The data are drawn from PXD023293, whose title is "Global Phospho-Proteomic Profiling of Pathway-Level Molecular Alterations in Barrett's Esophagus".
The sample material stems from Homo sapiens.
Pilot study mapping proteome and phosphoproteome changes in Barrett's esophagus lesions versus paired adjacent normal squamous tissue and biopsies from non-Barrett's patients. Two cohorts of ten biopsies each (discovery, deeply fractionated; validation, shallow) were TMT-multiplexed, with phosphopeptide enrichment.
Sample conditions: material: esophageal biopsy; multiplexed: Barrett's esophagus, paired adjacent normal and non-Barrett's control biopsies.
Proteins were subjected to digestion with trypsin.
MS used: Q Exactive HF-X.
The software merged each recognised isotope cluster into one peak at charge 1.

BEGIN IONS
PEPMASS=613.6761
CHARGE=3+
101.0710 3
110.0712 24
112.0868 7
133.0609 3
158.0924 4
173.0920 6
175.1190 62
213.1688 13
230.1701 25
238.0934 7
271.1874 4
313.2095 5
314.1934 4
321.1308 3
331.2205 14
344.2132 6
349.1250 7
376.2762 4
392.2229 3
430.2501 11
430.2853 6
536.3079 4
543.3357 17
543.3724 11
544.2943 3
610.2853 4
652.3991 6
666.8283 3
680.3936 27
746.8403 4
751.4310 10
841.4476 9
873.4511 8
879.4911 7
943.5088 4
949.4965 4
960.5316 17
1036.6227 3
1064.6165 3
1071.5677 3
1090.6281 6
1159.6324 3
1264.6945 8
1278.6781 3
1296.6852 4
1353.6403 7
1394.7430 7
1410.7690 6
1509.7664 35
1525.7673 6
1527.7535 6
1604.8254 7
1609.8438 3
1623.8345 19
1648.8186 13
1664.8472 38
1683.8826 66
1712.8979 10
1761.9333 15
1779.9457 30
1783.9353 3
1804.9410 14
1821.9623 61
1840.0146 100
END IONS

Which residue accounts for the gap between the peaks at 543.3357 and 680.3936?
Difference 137.0579, in line with histidine (H) (residue mass 137.0589).

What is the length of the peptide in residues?
The peptide is 12 residues long.

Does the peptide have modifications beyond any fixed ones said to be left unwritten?
Yes, it bears a TMT 6/10/11-plex tag on the N-terminus and a TMT 6/10/11-plex tag on K10.

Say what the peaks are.
175.1190 -> y1 | 960.5316 -> y6 | 1159.6324 -> y8 | 1296.6852 -> y9 | 430.2501 -> b2 | 543.3357 -> b3 | 680.3936 -> b4 | 751.4310 -> b5 | 879.4911 -> b6 | 158.0924 -> y1-NH3 | 943.5088 -> y6-NH3 | 1071.5677 -> y7-NH3 | 1278.6781 -> y9-H2O | 652.3991 -> a4 | 101.0710 -> imm. Q | 110.0712 -> imm. H | 112.0868 -> imm. R-NH3 | 230.1701 -> whole tag

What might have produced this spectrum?
(tmt)-AEIHAQPSDK(tmt)ER
Probability correct: 99%
Close rivals: none close

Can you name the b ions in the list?
b2, b3, b4, b5 and b6.